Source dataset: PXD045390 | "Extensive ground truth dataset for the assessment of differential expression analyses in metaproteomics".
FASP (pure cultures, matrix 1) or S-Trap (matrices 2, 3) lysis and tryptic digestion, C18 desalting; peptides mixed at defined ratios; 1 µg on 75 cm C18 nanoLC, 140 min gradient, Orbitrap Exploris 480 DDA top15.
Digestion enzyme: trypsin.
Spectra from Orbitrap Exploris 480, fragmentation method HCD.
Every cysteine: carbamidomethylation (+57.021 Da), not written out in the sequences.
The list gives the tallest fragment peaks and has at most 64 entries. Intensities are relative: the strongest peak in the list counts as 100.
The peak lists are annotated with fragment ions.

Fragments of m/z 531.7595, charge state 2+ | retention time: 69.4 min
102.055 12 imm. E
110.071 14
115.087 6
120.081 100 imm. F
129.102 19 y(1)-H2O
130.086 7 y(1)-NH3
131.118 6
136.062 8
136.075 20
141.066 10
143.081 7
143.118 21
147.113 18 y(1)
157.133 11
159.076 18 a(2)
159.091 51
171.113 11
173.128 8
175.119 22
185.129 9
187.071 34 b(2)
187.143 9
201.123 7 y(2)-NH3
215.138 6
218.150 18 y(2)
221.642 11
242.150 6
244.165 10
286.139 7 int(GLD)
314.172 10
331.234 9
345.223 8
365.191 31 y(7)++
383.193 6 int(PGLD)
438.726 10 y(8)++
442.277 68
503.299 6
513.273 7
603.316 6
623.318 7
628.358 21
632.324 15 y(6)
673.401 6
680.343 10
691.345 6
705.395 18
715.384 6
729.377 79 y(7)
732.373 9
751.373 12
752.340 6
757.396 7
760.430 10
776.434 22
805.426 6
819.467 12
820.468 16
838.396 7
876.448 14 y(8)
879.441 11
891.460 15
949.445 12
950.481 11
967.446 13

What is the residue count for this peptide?
10 residues.

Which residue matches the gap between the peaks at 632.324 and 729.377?
gap=97.053; residue=proline (P); residue mass=97.053

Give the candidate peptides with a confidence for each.
GEFPGLDEAK, probability 99%